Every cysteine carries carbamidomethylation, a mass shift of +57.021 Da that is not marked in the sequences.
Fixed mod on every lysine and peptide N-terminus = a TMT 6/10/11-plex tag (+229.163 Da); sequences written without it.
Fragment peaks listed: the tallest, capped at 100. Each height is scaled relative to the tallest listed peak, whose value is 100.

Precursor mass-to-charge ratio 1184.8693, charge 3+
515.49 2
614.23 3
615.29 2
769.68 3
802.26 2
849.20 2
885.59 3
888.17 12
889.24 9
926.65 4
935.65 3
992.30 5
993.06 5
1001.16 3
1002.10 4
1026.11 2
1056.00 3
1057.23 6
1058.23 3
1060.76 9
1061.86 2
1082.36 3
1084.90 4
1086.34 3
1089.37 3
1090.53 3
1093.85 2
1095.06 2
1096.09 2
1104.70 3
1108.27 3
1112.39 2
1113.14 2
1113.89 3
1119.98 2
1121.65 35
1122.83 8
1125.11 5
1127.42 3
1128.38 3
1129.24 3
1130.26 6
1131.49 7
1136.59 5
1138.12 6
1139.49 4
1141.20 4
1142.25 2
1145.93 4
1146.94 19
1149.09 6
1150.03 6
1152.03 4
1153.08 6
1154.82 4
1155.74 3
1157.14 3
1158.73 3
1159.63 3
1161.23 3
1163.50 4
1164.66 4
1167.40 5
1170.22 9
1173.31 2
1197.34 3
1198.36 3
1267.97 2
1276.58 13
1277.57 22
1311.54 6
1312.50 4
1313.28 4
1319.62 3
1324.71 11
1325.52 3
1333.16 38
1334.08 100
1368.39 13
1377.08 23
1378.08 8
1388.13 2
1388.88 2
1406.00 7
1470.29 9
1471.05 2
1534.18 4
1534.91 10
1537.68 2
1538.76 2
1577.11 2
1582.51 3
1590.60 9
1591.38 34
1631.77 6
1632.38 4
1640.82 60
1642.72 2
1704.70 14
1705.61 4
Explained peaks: 888.17 = y8+, 889.24 = y8+ 13C, 1121.65 = b17++, 1276.58 = b20++, 1311.54 = y12+, 1312.50 = y12+ 13C, 1333.16 = b21++, 1368.39 = b22-NH3++, 1377.08 = b22++, 1537.68 = b11+, 1538.76 = b11+ 13C, 1590.60 = b26++
Ranked matches: {"GNSYQM[Oxidation]MDHLDCATNEENPVISGEQIVQQ": "65%", "GNSYQMM[Oxidation]DHLDCATNEENPVISGEQIVQQ": "30%"}
The peaks do not settle the modification site.
Protein: Signal peptide peptidase-like 2A (SPPL2A, Q8TCT8) | Observed mass: 3551.586 Da

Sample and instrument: The sample analysed here came from Homo sapiens. Sample conditions: run type: fraction series; material: hiPSC-derived pancreatic endocrine cells and adult pancreatic islets (mixed in TMT pool); extract: basic pH reversed-phase peptide fraction. The digest was prepared with trypsin. Precursors were fragmented using CID; instrument: Orbitrap Fusion. Fragments were measured at unit resolution, so match them within 0.5 m/z.